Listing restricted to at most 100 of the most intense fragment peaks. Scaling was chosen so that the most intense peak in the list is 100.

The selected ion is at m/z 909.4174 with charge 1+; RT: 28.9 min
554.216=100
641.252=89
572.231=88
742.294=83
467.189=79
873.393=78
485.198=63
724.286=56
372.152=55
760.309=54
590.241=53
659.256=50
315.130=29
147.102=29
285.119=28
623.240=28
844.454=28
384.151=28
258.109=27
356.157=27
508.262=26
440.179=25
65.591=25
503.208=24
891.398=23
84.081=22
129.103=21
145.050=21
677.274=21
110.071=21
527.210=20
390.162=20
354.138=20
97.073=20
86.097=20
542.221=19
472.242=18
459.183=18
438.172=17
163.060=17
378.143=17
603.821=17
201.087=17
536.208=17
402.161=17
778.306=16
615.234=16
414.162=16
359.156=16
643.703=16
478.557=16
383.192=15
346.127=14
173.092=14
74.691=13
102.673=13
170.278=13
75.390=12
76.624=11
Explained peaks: 508.262 y5, 201.087 b2, 258.109 b3, 315.130 b4, 402.161 b5, 503.208 b6, 590.241 b7, 677.274 b8, 384.151 b5-18, 485.198 b6-18, 572.231 b7-18, 760.309 b9-18, 173.092 a2, 891.398 precursor-18, 86.097 imm L/I
Top candidate: AEGGSTSSTL
Est. probability: 99%
Other contenders: none found
Calculated mass: 908.4087 Da
Bonds covered: 7 of 9
Protein: General transcription factor IIF subunit 1 (GTF2F1, P35269)

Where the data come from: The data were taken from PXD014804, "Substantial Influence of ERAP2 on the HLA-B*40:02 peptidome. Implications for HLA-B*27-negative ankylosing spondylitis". The biological source of the sample is Homo sapiens. Experimental condition: strain: HMy2.C1R transfected with HLA-B*40:02; material: B lymphoblastoid cells; extract: HLA class I-bound peptides (W6/32 immunoaffinity, acid elution). Was there a digestion step? No, the peptides were measured without protease treatment. Tandem mass spectra were obtained on Q Exactive by means of HCD fragmentation.